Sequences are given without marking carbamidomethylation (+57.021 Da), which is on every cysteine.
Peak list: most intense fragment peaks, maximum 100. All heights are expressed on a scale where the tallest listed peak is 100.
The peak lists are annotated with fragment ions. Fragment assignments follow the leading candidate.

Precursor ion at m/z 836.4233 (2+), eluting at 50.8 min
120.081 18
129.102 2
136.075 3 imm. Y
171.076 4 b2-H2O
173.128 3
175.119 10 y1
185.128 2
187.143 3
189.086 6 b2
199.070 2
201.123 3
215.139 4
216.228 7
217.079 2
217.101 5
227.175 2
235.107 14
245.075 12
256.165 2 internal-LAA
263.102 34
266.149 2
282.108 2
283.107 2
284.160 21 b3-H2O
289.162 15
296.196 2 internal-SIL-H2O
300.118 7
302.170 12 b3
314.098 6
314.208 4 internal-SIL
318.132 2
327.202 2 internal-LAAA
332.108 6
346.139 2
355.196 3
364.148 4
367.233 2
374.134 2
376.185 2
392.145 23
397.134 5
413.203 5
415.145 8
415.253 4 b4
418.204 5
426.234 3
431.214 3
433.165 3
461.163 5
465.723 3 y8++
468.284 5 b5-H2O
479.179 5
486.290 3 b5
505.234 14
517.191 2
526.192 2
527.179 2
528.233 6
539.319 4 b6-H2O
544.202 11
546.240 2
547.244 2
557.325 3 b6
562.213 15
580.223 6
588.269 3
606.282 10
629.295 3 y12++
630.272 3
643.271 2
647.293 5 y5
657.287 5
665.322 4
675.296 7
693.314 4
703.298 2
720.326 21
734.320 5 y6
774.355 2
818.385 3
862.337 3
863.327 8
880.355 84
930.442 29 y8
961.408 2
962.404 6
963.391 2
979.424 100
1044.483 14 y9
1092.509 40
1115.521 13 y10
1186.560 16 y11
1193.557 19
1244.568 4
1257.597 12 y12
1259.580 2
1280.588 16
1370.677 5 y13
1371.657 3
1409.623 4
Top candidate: TSILAAANPVSGHYDR
Match confidence: almost certain, 99%
Runners-up: none found
Elemental formula: C72H114N22O24
Bonds covered: 10 of 15
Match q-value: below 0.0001
Protein match: DNA replication licensing factor MCM6 (Mcm6, P97311)
Residues: 497-512
Probably mixed in: FDESTIVCNTSEGGR (2+), giving b2 263.102, y3 289.162, b3 392.145, y4 418.204, b4 479.179, y5 505.234, b5 580.223, y6 606.282, y7 720.326, y8 880.355, y9 979.424, y10 1092.509, y11 1193.557, y12 1280.588, y13 1409.623

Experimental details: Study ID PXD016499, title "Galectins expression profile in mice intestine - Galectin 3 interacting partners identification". Sample species: Mus musculus. The study asks whether glycolipid- and galectin-driven (GL-Lect) endocytosis operates in mouse intestinal enterocytes. Galectins in jejunum enterocyte lysates were enriched with lactose beads and identified by MS. His-tagged galectin-3 bound to jejunum (versus PBS alone) was pulled down with Ni-NTA to identify its binding partners. Sample conditions: strain: C57BL/6; material: jejunum enterocytes. The digestion used trypsin. Ions fragmented via HCD.